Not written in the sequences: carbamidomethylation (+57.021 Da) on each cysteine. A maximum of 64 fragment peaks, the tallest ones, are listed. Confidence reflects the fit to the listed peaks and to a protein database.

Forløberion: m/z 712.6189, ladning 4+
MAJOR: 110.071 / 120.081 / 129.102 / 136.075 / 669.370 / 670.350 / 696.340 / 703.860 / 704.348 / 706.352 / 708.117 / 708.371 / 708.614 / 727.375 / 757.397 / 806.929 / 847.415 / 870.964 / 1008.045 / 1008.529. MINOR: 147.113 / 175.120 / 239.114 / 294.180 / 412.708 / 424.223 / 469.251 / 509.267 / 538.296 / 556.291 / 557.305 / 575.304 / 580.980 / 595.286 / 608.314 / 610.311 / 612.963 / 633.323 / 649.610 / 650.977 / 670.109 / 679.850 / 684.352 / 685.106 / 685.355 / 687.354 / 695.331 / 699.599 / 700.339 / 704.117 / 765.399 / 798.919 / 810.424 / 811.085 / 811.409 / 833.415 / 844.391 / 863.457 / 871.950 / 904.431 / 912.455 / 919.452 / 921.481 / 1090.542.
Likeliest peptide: LGFTHLYSSTQVSVRPLQHTQYER (0.99)
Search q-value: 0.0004 | Protein match: Dolichyl-diphosphooligosaccharide--protein glycosyltransferase 48 kDa subunit (ddost, A0A2U9BYS6) | Location: 407-430
Identified fragments:
- 110.071: immonium H
- 120.081: immonium F
- 136.075: immonium Y
- 175.120: y1
- 239.114: int. TH
- 538.296: y13³⁺
- 556.291: b5
- 580.980: y14³⁺
- 595.286: y4
- 669.370: b6
- 684.352: y23⁴⁺
- 696.340: y5
- 708.117: precursor-H2O⁴⁺
- 708.371: precursor-NH3⁴⁺
- 757.397: y12²⁺
- 806.929: y13²⁺
- 810.424: y20³⁺
- 870.964: y14²⁺
- 919.452: b8
- 921.481: y15²⁺
- 1008.045: b18²⁺
- 1008.529: y17²⁺

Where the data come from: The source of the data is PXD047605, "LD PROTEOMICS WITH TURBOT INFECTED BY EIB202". The sample was taken from Scophthalmus maximus. Turbot were injected intraperitoneally with PBS, live Edwardsiella piscicida EIB202, or inactivated EIB202 to test how immune stimulation changes the liver lipid droplet proteome. Liver lipid droplets were isolated 48 hours after injection and analysed by label-free quantitative proteomics. Experimental condition: material: liver lipid droplets; time: 48 hours post-injection; treatment: PBS injection (control). The proteins had been digested by trypsin. Spectra from Q Exactive HF, fragmentation method HCD.